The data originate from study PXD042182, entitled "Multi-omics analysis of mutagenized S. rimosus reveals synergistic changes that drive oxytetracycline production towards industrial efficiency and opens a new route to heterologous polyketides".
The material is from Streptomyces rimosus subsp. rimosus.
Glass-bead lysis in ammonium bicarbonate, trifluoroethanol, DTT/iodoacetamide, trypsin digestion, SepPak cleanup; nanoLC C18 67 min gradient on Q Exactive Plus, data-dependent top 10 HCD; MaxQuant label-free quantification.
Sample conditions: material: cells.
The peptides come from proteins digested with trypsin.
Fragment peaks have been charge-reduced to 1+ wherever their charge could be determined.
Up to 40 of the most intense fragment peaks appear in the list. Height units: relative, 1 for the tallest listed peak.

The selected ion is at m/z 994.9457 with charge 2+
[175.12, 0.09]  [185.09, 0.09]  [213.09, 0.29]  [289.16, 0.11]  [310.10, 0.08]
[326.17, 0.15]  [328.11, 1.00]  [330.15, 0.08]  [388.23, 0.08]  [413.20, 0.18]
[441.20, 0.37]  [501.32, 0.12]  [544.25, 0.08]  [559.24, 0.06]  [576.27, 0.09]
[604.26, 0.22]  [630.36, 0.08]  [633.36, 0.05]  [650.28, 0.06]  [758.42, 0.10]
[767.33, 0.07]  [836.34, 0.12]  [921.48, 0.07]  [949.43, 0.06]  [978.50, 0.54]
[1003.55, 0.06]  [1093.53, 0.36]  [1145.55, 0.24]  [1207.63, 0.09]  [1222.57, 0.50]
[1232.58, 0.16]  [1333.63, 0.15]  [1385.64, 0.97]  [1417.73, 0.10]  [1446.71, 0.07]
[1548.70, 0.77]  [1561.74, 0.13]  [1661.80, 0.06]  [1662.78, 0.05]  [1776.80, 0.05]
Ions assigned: {"y1": 175.12, "y2": 289.16, "y3": 388.23, "y4": 501.32, "y5": 630.36, "y6": 758.42, "y7": 921.48, "y8": 978.50, "y9": 1093.53, "y10": 1222.57, "y11": 1385.64, "y12": 1548.70, "y13": 1661.80, "b2": 213.09, "b3": 328.11, "b4": 441.20, "b5": 604.26, "b6": 767.33, "b3-H2O": 310.10, "a2": 185.09, "a4": 413.20, "a5": 576.27, "internal PDL": 326.17}
Call: DPDLYYEDGYQELVNR
Assignment confidence: secure, 99%
Matched intensity: 80%
Cleavages seen: 14 of 15
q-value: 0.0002
Source protein: Bifunctional IPC transferase and DIPP synthase (spsI2, A0ABY3YVY7)
Location: 197-212
Taxon: Streptomyces rimosus
Neutral mass: 1987.877 Da
Order not fixed by the main ion series: D1-P2